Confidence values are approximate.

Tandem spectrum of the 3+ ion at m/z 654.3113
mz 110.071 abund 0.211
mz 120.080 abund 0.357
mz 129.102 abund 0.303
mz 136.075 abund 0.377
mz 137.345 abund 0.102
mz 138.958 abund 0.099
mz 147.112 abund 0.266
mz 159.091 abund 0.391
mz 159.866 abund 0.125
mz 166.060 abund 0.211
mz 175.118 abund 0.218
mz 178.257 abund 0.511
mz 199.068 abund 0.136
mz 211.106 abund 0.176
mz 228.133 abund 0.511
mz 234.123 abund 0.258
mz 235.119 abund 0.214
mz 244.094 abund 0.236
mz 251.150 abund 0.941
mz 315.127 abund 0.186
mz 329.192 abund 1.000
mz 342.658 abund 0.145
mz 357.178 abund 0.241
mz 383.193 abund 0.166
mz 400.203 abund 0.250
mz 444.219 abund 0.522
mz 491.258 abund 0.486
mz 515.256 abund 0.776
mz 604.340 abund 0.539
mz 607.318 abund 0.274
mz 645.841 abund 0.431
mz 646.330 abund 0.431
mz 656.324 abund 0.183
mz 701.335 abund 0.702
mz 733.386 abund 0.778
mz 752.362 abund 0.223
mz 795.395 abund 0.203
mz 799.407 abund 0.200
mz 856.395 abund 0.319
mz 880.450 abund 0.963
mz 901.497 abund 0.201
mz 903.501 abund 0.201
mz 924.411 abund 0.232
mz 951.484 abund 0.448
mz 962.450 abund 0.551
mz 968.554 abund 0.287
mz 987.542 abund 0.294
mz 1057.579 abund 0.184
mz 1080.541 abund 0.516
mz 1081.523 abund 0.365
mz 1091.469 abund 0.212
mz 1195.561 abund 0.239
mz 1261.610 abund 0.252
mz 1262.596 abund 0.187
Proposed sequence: LHPHWQAEGGFWAN(+0.98)GPR, probability 99%
Formula: C91H121N27O23; Intensity explained: 34%; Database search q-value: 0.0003; Observed mass: 1959.912 Da; Stretches of unproven order: L1-H2, P3-Q6, A7-E8, G9-F11, G15-P16
Fragment matches: 110.071 -> imm(H) | 120.080 -> imm(F) | 159.091 -> imm(W) | 175.118 -> y1 | 244.094 -> int. EGG | 251.150 -> b2 | 315.127 -> int. AEGG | 329.192 -> y3 | 342.658 -> y6-NH3++ | 400.203 -> b6++ | 444.219 -> y4 | 515.256 -> y5 | 701.335 -> y6 | 962.450 -> y9

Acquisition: Proteolysis was carried out with trypsin. Which fragmentation method? HCD.